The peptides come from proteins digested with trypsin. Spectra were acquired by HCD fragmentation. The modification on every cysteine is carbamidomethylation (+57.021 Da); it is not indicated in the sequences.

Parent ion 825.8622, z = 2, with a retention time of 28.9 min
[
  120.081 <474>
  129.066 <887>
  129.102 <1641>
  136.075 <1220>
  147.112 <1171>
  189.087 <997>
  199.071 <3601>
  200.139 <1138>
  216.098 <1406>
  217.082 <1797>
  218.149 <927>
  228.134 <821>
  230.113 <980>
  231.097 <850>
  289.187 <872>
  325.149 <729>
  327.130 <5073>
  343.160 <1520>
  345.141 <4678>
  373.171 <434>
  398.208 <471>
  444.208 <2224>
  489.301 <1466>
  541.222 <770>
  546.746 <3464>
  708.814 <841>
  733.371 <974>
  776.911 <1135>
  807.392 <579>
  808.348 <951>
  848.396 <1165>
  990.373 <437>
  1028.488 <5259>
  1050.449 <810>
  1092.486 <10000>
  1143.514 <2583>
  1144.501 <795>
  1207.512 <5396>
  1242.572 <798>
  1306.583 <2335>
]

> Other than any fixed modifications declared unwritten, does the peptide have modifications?
Affirmative: oxidation on M7.

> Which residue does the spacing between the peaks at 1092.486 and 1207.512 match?
It works out to 115.026, which fits aspartate (D) (residue mass 115.027).

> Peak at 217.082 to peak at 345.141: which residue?
The gap amounts to 128.059; the matching residue is glutamine (Q) at residue mass 128.059.

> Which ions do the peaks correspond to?
y1-H2O = 129.10, y1 = 147.11, a2 = 189.09, b2-H2O = 199.07, y2-H2O = 200.14, b2 = 217.08, y2 = 218.15, int QV = 228.13, int TQ = 230.11, y3 = 289.19, b3-H2O = 327.13, int QVD = 343.16, b3 = 345.14, b4 = 444.21, y5 = 489.30, b5-H2O = 541.22, y10 2+ = 546.75, y13-H2O 2+ = 708.81, y7 = 733.37, y8 = 848.40, y10-CH4SO = 1028.49, y10 = 1092.49, y11-CH4SO = 1143.51, y11 = 1207.51, y12 = 1306.58

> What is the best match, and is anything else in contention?
DTQVDPM[+15.9949]DEDSLAAK, probability 99%

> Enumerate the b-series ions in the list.
b2, b3 and b4.

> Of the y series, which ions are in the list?
y1, y2, y3, y5, y7, y8, y10, y11 and y12.

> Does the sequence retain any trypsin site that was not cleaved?
It has none.